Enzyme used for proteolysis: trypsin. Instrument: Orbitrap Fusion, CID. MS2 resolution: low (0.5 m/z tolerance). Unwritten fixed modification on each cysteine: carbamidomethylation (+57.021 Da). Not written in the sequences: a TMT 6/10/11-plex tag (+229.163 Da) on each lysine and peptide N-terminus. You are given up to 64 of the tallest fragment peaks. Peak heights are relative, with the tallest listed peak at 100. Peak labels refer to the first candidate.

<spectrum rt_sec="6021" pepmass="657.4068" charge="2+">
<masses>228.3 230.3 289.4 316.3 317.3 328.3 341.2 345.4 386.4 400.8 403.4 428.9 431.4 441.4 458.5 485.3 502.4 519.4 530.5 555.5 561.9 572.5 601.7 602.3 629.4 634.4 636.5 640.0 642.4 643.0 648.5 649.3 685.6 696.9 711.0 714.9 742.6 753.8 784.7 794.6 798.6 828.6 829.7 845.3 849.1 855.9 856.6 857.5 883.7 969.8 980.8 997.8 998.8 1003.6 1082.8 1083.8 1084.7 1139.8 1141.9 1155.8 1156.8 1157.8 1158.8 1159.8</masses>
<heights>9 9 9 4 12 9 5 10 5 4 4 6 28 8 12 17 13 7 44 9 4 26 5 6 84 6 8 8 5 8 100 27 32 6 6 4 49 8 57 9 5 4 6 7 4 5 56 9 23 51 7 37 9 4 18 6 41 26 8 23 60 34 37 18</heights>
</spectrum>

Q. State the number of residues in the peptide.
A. 10 residues in total.

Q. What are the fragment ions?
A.
| m/z | ion |
|---|---|
| 345.4 | y3 +IGR |
| 458.5 | y4 +L |
| 572.5 | y5 +N |
| 685.6 | y6 +I |
| 784.7 | y7 +V |
| 883.7 | y8 +V |
| 997.8 | y9 +N |
| 317.3 | b1 +S |
| 431.4 | b2 +N |
| 530.5 | b3 +V |
| 629.4 | b4 +V |
| 742.6 | b5 +I |
| 856.6 | b6 +N |
| 969.8 | b7 +L |
| 1082.8 | b8 +I |
| 1139.8 | b9 +G |
| 328.3 | y3-NH3 |
| 441.4 | y4-NH3 |
| 555.5 | y5-NH3 |
| 980.8 | y9-NH3 |
| 289.4 | a1 |
| 403.4 | a2 |
| 502.4 | a3 |
| 828.6 | a6 |
| 648.5 | prec-H2O++ |
| 857.5 | b6 M+1 |
| 998.8 | y9 M+1 |
| 1083.8 | b8 M+1 |

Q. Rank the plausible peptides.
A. {"SNVVINLIGR": 0.99}

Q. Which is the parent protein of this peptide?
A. NADH dehydrogenase [ubiquinone] 1 alpha subcomplex subunit 9, mitochondrial (Ndufa9, Q9DC69), residues 123 to 132.

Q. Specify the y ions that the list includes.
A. y3, y4, y5, y6, y7, y8 and y9.

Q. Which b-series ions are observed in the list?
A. b1, b2, b3, b4, b5, b6, b7, b8 and b9.